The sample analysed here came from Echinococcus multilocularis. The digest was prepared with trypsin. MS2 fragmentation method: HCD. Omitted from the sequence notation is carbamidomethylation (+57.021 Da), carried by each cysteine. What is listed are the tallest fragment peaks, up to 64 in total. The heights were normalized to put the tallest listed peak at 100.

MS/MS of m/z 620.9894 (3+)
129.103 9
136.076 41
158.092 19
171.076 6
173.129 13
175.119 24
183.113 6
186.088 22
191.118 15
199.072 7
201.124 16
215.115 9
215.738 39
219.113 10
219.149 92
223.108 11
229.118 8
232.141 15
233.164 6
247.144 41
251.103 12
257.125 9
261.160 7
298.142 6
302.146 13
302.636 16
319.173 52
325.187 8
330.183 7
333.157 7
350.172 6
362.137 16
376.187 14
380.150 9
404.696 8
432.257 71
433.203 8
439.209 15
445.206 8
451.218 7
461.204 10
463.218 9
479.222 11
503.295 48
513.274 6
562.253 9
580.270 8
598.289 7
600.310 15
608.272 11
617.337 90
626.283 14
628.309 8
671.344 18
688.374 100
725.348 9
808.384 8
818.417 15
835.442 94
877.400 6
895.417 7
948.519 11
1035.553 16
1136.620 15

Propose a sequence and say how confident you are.
* FVESYVTSLFANALSGR, 99%

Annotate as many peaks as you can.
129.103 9 ?
136.076 41 immonium Y
158.092 19 y(1)-NH3
171.076 6 ?
173.129 13 internal VT-CO
175.119 24 y(1)
183.113 6 internal VT-H2O
186.088 22 internal AN
191.118 15 internal FA-CO
199.072 7 ?
201.124 16 internal VT
215.115 9 y(2)-NH3
215.738 39 ?
219.113 10 internal FA
219.149 92 a(2)
223.108 11 internal SY-CO
229.118 8 internal VE
232.141 15 y(2)
233.164 6 internal LF-CO
247.144 41 b(2)
251.103 12 internal SY
257.125 9 internal ANA
261.160 7 internal LF
298.142 6 ?
302.146 13 y(3)-NH3
302.636 16 ?
319.173 52 y(3)
325.187 8 ?
330.183 7 ?
333.157 7 internal FAN
350.172 6 internal SYV
362.137 16 ?
376.187 14 b(3)
380.150 9 ?
404.696 8 ?
432.257 71 y(4)
433.203 8 ?
439.209 15 ?
445.206 8 b(4)-H2O
451.218 7 internal SYVT
461.204 10 ?
463.218 9 b(4)
479.222 11 ?
503.295 48 y(5)
513.274 6 ?
562.253 9 ?
580.270 8 ?
598.289 7 a(5)
600.310 15 y(6)-NH3
608.272 11 b(5)-H2O
617.337 90 y(6)
626.283 14 b(5)
628.309 8 ?
671.344 18 y(7)-NH3
688.374 100 y(7)
725.348 9 b(6)
808.384 8 b(7)-H2O
818.417 15 y(8)-NH3
835.442 94 y(8)
877.400 6 ?
895.417 7 b(8)-H2O
948.519 11 y(9)
1035.553 16 y(10)
1136.620 15 ?